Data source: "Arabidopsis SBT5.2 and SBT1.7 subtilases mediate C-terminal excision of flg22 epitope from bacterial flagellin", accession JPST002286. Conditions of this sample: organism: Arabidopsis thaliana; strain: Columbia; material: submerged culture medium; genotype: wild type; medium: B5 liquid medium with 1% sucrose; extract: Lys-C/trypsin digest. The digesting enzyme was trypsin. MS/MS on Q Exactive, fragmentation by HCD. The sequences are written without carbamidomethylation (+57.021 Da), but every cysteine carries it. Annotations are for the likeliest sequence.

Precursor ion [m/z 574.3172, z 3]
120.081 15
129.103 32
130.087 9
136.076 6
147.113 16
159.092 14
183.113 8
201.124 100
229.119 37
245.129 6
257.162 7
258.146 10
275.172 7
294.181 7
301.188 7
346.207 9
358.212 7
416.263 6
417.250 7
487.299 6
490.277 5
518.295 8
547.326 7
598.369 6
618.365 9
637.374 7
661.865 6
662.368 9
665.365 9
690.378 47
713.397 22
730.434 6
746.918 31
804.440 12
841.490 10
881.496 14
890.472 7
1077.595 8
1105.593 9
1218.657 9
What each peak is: 147.113 y1 +K | 275.172 y2 +Q | 346.207 y3 +A | 417.250 y4 +A | 518.295 y5 +T | 665.365 y6 +F | 890.472 y8 +PQ | 661.865 y11^2 +YRL | 690.378 y12^2 +G | 746.918 y13^2 +L | 229.119 b2 +DL | 129.103 y1-H2O | 130.087 y1-NH3 | 257.162 y2-H2O | 258.146 y2-NH3 | 201.124 a2 | 490.277 internal-LGYR | 120.081 imm(F) | 136.076 imm(Y) | 662.368 y11^2 iso1
What it could be:
* DLLGYRLPQFTAAQK, secure, 99%
Modified residues: none; Molecular formula: C79H125N21O22; Theoretical neutral mass: 1719.9308 Da; Precursor mass error: -0.6 ppm; Intensity explained: 68%; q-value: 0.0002; Precursor neutral mass: 1719.930 Da; Order not fixed by the main ion series: D1-L2, Y5-L7, P8-Q9